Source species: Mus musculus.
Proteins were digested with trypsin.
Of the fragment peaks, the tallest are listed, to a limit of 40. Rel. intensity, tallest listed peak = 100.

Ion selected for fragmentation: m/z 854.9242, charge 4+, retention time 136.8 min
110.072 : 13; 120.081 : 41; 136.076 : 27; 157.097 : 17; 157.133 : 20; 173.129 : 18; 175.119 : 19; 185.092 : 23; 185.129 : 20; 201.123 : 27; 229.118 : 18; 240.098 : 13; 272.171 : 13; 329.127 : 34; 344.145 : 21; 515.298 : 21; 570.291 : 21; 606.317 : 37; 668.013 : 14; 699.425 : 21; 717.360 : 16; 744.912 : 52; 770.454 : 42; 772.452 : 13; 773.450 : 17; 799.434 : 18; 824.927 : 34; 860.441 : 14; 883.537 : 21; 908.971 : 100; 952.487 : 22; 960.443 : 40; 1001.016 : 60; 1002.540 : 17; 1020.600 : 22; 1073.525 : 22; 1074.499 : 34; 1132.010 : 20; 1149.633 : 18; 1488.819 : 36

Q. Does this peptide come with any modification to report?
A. Yes, it bears carbamidomethylation on C17.

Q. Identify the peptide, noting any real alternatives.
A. ALEQQFQDILDDPSPAC[+57.0215]PLEEHLAALTAAPR
Probability: 0.99

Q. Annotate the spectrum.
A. 908.971: y17 2+; 1001.016: y19 2+; 744.912: y14 2+; 770.454: y8; 120.081: imm(F); 960.443: b8; 606.317: y17 3+; 1488.819: y14; 329.127: internal PAC[+57.0215]; 824.927: y15 2+; 201.123: internal DI-CO; 185.092: internal PS; 1020.600: y10; 1073.525: b9; 952.487: y18 2+; 883.537: y9; 515.298: y5; 570.291: b5; 344.145: internal LDD; 157.133: a2; 185.129: b2; 175.119: y1; 229.118: internal DI; 1149.633: y11; 157.097: internal PS-CO; 717.360: b6; 860.441: y16 2+; 272.171: y2; 110.072: imm(H)